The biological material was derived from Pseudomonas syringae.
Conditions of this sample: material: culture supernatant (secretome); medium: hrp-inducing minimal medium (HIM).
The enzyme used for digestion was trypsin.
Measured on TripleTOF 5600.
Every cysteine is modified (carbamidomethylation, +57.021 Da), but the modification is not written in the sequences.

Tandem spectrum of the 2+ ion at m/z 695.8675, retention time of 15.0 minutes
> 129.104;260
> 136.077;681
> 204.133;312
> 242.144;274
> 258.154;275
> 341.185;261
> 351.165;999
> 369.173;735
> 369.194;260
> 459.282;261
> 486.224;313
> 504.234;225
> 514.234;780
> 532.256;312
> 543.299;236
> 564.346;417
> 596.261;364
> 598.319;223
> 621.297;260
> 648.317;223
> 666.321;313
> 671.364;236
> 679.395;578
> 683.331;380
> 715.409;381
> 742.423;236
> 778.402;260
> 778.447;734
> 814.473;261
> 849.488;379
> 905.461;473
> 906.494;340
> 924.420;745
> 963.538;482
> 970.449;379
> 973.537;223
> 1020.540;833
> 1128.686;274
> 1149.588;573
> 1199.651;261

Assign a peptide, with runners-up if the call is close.
1. GLAEGNAVDYLIR | 99%

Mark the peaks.
136.077 (Y immonium), 564.346 (y4), 596.261 (b7-NH3), 778.447 (y6), 849.488 (y7), 963.538 (y8), 1020.540 (y9), 1149.588 (y10)

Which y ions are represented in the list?
y4, y6, y7, y8, y9 and y10.

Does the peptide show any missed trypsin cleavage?
There are none.

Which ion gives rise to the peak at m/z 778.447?
mz=778.447; ion=y6; description=the last 6 residues (VDYLIR), charge 1+